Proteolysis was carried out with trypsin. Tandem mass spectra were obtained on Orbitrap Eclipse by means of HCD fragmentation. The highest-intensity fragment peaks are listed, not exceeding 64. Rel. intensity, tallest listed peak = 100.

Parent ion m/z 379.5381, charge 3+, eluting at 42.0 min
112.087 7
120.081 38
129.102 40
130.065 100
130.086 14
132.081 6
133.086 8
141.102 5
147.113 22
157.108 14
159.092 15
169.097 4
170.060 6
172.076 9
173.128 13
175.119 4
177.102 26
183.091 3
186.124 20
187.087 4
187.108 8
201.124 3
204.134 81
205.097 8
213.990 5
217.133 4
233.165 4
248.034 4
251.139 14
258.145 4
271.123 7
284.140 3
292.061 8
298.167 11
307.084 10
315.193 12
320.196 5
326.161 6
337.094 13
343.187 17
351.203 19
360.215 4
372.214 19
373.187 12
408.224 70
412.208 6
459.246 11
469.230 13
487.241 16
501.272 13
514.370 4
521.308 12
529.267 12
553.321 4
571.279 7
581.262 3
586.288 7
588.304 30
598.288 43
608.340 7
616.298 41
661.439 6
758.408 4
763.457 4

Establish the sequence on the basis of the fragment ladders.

The precursor has m/z 379.5381 and charge 3+, which gives a neutral mass of 1135.592 Da.

With water plus a proton (19.018) as the starting point, the y ladder from the C-terminus reads:
y1 147.113: +128.095 = K
y2 204.134: +57.021 = G
y3 351.203: +147.069 = F
y4 408.224: +57.021 = G
y5 521.308: +113.084 = L/I
y6 608.340: +87.032 = S
Between the last y ion and the whole peptide (MH+): 528.26 = a gap of unknown composition

We read the b series from the N-terminus, starting from a proton (1.007):
b2 343.187: +342.180 = possibly R + W
b3 529.267: +186.080 = W
b4 616.298: +87.031 = S

Sequence with mass gaps: {342.180}WSLGFGK. Any L could be I.

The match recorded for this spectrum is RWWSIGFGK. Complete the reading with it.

342.180 Da is RW, whose residues add up to 342.180.
Calculated mass 1135.593 Da; observed 1135.592 Da.

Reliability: 99%
Identified fragments: 112.087 is R-NH3 immonium | 120.081 is F immonium | 129.102 is y1-H2O | 130.086 is y1-NH3 | 147.113 is y1 | 159.092 is W immonium | 173.128 is internal SI-CO | 177.102 is internal GF-CO | 186.124 is y2-H2O | 187.108 is y2-NH3 | 201.124 is internal SI | 204.134 is y2 | 205.097 is internal GF | 258.145 is internal SIG | 315.193 is a2 | 326.161 is b2-NH3 | 343.187 is b2 | 351.203 is y3 | 408.224 is y4 | 487.241 is b8-NH3++ | 501.272 is a3 | 521.308 is y5 | 529.267 is b3 | 588.304 is a4 | 598.288 is b4-H2O | 608.340 is y6 | 616.298 is b4